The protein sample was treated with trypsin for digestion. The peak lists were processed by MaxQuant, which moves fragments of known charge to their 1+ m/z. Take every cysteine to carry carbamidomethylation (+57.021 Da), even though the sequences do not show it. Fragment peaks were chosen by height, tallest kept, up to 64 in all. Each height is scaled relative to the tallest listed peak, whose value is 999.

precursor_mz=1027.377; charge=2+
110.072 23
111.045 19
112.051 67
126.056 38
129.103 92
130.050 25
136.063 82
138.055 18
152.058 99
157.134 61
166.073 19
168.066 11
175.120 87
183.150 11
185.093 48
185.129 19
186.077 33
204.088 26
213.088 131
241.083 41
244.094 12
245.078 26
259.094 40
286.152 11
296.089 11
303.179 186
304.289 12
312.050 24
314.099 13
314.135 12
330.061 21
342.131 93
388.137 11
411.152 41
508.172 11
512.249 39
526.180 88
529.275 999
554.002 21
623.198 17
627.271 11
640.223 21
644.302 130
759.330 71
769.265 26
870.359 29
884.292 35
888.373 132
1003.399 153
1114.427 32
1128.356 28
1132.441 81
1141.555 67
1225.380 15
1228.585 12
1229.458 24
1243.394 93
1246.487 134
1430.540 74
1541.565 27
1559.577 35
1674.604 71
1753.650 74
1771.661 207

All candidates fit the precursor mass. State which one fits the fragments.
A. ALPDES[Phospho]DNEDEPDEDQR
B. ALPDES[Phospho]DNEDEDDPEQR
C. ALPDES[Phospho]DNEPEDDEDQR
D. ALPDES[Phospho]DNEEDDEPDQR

Choice B (ALPDES[Phospho]DNEDEDDPEQR).

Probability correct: 99%
Peak assignments:
y1 175.120
y2 303.179
y4 529.275
y5 644.302
y6 759.330
y7 888.373
y8 1003.399
y9 1132.441
y10 1246.487
b2 185.129
y2-NH3 286.152
y4-NH3 512.249
y5-NH3 627.271
y7-H2O 870.359
y9-H2O 1114.427
y10-NH3 1229.458
y12-H3PO4 1430.540
y13-H3PO4 1559.577
y14-H3PO4 1674.604
y15-H3PO4 1771.661
a2 157.134
int. PD-CO 185.093
int. PD 213.088
int. NE 244.094
int. DE 245.078
int. PDE 342.131